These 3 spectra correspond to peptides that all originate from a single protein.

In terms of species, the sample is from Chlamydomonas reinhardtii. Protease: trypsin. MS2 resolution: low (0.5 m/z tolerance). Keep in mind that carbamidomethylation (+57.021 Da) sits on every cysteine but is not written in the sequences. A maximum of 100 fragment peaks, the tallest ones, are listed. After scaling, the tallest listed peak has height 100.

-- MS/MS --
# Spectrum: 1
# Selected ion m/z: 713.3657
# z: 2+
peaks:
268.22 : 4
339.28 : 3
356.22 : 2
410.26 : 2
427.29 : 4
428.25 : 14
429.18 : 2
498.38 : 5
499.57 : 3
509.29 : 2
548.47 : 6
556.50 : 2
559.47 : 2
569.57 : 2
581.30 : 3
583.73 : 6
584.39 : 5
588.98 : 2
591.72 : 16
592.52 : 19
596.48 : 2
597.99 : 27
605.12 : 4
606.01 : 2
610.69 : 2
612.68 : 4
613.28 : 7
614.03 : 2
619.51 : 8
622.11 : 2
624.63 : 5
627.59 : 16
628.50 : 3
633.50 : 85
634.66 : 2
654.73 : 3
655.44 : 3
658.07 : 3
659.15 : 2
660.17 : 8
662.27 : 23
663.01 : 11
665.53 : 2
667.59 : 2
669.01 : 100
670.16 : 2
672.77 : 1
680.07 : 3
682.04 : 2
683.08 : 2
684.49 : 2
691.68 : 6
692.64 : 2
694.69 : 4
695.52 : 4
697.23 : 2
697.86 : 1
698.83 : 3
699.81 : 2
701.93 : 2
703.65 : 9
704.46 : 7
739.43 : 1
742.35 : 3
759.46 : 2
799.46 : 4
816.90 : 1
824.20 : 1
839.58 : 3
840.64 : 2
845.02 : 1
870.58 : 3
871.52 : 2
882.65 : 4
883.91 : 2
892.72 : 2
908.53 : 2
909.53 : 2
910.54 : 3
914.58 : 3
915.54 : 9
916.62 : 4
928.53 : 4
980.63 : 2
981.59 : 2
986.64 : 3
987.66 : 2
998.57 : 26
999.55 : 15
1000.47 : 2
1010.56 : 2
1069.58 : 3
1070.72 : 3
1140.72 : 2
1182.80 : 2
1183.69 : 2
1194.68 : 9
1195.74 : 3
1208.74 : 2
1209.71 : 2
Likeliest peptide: AAAAAAAEDKQPVAAA (confidence 99%)
Identified fragments: 428.25 y5, 684.49 y7 +KQ, 799.46 y8 +D, 928.53 y9 +E, 999.55 y10 +A, 1070.72 y11 +A, 427.29 b6, 498.38 b7 +A, 742.35 b9 +ED, 870.58 b10 +K, 998.57 b11 +Q, 1194.68 b13 +PV, 910.54 y9-H2O, 597.99 b13^2 or y13-H2O^2, 633.50 b14^2 or y14-H2O^2, 669.01 b15^2 or y15-H2O^2, 429.18 y5 13C, 871.52 b10 13C, 1000.47 y10 13C

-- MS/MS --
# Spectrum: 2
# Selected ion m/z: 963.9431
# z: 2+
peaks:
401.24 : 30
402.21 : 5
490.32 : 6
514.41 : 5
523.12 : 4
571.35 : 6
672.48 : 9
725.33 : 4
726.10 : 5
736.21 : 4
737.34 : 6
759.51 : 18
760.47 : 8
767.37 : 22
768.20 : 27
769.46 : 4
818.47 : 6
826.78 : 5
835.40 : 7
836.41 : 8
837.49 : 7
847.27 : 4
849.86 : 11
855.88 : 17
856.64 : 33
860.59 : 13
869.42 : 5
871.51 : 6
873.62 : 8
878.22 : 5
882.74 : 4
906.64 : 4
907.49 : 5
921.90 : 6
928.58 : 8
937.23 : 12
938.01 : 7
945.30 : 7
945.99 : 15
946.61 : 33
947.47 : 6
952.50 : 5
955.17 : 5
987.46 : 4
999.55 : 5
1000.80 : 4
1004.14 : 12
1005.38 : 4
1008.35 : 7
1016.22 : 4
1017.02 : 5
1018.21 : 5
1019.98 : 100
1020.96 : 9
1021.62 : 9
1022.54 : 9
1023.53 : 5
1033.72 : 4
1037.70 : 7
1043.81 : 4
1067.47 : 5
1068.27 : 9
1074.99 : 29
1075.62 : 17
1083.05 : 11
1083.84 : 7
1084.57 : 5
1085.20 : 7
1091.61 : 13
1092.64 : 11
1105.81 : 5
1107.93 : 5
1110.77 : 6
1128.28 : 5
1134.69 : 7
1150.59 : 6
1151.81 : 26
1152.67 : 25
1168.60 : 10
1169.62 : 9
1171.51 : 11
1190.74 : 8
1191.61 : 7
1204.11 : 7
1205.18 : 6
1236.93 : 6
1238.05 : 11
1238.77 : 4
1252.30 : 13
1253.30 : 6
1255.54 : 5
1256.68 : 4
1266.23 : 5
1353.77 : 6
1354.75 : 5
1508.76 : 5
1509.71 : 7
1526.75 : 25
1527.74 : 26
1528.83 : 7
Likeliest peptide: DTPEMYVQGFSTGLPER (confidence 99%)
Identified fragments: 401.24 y3 +PER, 514.41 y4 +L, 571.35 y5 +G, 672.48 y6 +T, 759.51 y7 +S, 1091.61 y10 +QGF, 1190.74 y11 +V, 1353.77 y12 +Y, 855.88 y15^2 +PEM, 737.34 b6, 836.41 b7 +V, 1021.62 b9 +QG, 1168.60 b10 +F, 1255.54 b11 +S, 1526.75 b14 +TGL, 818.47 b7-H2O, 1150.59 b10-H2O, 1508.76 b14-H2O, 1509.71 b14-NH3, 946.61 y9-NH3 or b8-H2O, 402.21 y3 13C, 760.47 y7 13C, 1092.64 y10 13C, 1169.62 b10 13C, 1191.61 y11 13C, 1256.68 b11 13C, 1354.75 y12 13C, 1527.74 b14 13C

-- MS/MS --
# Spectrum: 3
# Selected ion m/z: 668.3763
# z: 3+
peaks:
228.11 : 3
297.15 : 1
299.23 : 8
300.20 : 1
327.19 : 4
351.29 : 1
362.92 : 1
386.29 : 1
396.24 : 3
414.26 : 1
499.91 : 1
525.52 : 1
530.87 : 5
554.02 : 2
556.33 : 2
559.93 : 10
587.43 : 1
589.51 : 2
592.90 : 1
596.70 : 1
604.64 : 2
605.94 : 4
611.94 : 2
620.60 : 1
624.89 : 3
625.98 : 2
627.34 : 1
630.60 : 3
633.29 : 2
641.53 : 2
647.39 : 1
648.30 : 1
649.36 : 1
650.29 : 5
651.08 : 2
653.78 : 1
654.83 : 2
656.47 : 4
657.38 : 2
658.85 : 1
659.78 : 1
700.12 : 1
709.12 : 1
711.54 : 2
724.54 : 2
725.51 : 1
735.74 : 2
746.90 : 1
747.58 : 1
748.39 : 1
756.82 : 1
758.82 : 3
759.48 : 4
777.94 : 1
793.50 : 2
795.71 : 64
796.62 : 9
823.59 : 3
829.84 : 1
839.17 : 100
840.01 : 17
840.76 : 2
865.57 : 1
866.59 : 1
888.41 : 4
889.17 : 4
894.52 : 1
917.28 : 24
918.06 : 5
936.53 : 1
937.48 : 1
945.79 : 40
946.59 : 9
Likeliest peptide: IGGVSPADVSALLVHLEVAR (confidence 99%)
Identified fragments: 724.54 y6, 823.59 y7 +V, 795.71 y15^2, 530.87 y15^3, 839.17 y16^2 +S, 559.93 y16^3, 917.28 y18^2 +GV, 611.94 y18^3, 945.79 y19^2 +G, 396.24 b5-H2O, 299.23 a4, 725.51 y6 13C

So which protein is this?
tRNA uridine 5-carboxymethylaminomethyl modification enzyme C-terminal subdomain domain-containing protein (CHLRE_10g428678v5, A0A2K3D9P2).

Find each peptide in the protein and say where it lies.
DTPEMYVQGFSTGLPER (391-407), IGGVSPADVSALLVHLEVAR (692-711), AAAAAAAEDKQPVAAA (734-749).

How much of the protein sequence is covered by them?
Covered residues: 53/749 (7%).